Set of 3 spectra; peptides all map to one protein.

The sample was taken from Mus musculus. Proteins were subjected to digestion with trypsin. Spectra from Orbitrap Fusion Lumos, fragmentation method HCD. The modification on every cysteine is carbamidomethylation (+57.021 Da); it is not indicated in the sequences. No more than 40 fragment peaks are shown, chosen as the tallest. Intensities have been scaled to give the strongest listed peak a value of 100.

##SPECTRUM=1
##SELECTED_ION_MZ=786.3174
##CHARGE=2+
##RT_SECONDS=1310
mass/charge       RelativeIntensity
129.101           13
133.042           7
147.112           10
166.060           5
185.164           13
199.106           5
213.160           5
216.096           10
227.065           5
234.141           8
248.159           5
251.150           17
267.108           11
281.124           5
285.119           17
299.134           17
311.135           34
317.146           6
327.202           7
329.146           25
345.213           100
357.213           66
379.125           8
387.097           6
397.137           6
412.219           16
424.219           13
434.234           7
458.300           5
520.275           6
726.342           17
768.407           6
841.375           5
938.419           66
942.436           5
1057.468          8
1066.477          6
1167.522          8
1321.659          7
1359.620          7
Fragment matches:
immonium C(cam): 133.042
b2-H2O: 227.065
b3-H2O: 387.097
y4: 434.234
y6: 726.342
y8: 938.419
y9: 1066.477
y10: 1167.522
Ranked matches:
- EDCTQPDYEATSR | very high

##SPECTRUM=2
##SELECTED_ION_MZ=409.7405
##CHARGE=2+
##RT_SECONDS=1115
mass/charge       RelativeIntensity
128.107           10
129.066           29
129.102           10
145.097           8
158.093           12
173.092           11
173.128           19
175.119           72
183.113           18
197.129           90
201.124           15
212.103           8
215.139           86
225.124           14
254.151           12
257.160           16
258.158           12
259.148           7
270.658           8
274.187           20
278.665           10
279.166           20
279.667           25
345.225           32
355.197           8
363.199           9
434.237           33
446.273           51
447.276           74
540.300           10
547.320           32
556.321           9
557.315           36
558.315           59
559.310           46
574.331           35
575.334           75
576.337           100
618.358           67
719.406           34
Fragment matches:
y1-NH3: 158.093
a2: 173.128
y1: 175.119
b2-H2O: 183.113
b2: 201.124
b3-H2O: 254.151
y2-H2O: 258.158
y3: 363.199
y4: 434.237
y5: 547.320
y6: 618.358
y7: 719.406
Ranked matches:
- VTALASTR | very high

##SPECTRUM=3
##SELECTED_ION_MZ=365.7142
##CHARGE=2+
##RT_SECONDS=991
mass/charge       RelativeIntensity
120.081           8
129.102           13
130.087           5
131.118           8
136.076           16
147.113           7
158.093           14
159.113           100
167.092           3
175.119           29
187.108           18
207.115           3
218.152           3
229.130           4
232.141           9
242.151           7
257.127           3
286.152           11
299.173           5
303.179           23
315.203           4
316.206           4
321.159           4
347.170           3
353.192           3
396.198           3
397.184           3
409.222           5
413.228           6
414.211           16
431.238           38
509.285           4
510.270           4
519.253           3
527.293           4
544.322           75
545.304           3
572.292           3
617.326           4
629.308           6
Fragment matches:
y1-NH3: 158.093
a2: 159.113
y1: 175.119
b2: 187.108
y2-NH3: 229.130
int. LQ: 242.151
int. QGA: 257.127
y3-NH3: 286.152
int. LQG: 299.173
y3: 303.179
y4-H2O: 413.228
y4-NH3: 414.211
y4: 431.238
y5-NH3: 527.293
y5: 544.322
Ranked matches:
- SVLQGAR | very high

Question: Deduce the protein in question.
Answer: Hydroxyproline dehydrogenase (Prodh2, Q8VCZ9).

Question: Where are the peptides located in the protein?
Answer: VTALASTR (161-168), EDCTQPDYEATSR (321-333), SVLQGAR (431-437).

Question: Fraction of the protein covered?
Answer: Coverage = 28/456 residues = 6%.